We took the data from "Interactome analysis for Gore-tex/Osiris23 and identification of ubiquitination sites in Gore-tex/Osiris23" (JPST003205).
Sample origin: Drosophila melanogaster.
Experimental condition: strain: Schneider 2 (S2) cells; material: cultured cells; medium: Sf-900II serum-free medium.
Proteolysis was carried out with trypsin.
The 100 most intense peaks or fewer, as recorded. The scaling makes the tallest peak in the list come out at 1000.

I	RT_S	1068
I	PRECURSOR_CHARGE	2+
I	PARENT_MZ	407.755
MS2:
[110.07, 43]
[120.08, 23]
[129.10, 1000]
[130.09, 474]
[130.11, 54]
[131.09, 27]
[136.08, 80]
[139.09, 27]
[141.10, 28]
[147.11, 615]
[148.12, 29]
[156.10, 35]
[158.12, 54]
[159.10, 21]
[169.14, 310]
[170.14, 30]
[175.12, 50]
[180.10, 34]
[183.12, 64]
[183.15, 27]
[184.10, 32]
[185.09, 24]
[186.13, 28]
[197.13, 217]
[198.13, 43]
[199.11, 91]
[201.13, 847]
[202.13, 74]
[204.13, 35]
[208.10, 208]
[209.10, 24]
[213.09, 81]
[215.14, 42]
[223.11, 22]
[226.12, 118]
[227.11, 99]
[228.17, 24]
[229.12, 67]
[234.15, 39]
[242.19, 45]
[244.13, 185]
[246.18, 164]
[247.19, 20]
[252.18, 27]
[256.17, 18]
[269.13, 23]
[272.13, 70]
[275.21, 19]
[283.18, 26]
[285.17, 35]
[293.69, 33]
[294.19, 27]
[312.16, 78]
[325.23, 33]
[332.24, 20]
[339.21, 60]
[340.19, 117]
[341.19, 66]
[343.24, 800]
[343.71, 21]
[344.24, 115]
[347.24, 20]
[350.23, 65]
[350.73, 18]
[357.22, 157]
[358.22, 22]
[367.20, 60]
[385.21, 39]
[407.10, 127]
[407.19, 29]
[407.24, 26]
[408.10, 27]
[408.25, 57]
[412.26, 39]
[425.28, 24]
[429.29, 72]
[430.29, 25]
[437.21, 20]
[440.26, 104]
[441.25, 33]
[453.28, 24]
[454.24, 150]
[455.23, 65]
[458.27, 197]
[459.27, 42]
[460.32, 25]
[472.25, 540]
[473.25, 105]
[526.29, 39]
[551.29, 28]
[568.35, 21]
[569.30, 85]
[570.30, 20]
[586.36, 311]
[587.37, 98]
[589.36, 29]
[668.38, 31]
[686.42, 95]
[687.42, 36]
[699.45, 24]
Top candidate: KPELLSK (confidence 90%)
Mods: none
Molecular formula: C37H67N9O11
Monoisotopic mass: 813.4960 Da
Share of listed intensity explained: 24%
Bonds covered: 6 of 6
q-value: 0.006
Species: Drosophila melanogaster
Neutral mass: 813.495 Da
Residues whose order the peaks leave open: none
Fragment ions: 129.10 [y1-H2O], 147.11 [y1], 130.09 [y1-NH3], 686.42 [y6], 130.11 [y1-H2O iso1], 234.15 [y2], 687.42 [y6 iso1], 148.12 [y1 iso1], 589.36 [y5], 131.09 [y1-NH3 iso1], 460.32 [y4], 343.71 [y6 2+], 347.24 [y3]